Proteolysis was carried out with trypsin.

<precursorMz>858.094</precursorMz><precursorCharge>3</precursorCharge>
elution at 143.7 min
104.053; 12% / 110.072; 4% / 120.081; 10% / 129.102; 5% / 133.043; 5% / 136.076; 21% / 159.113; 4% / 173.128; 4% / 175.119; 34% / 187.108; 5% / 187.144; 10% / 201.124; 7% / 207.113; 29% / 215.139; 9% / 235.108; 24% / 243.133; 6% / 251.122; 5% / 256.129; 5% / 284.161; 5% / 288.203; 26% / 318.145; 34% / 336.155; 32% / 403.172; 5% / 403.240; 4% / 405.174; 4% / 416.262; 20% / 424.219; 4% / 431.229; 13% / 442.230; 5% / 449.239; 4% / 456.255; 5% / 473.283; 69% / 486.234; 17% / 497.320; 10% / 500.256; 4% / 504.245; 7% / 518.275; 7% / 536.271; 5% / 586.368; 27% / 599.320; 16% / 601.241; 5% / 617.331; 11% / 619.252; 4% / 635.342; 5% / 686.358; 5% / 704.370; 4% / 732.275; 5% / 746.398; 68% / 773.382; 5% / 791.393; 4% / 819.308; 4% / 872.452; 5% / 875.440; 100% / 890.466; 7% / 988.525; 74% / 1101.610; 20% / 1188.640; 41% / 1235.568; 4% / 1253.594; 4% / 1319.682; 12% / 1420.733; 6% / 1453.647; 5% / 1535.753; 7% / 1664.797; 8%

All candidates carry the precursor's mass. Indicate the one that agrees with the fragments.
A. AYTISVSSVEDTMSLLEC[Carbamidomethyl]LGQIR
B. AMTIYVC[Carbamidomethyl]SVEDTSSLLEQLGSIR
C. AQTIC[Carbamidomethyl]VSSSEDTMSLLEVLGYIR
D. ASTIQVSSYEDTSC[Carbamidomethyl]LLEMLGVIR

A, which is AYTISVSSVEDTMSLLEC[Carbamidomethyl]LGQIR. Looking at matched b and y ions, we get 20 for A, 2 for B, 2 for C and 2 for D.

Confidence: very high, 99%
Explained peaks: y(1) (175.119), y(2) (288.203), y(3) (416.262), y(4) (473.283), y(5) (586.368), y(6) (746.398), y(7) (875.440), y(8) (988.525), y(9) (1101.610), y(10) (1188.640), y(11) (1319.682), y(12) (1420.733), y(13) (1535.753), y(14) (1664.797), b(2) (235.108), b(3) (336.155), b(4) (449.239), b(5) (536.271), b(6) (635.342), b(12) (1253.594), y(4)-NH3 (456.255), b(3)-H2O (318.145), b(4)-H2O (431.229), b(6)-H2O (617.331), b(8)-H2O (791.393), b(9)-H2O (890.466), b(12)-H2O (1235.568), b(14)-H2O (1453.647), a(2) (207.113), SV-CO internal (159.113), IS-CO internal (173.128), SV internal (187.108), TI-CO internal (187.144), IS internal (201.124), TI internal (215.139), LE internal (243.133), M immonium (104.053), C(cam) immonium (133.043), Y immonium (136.076)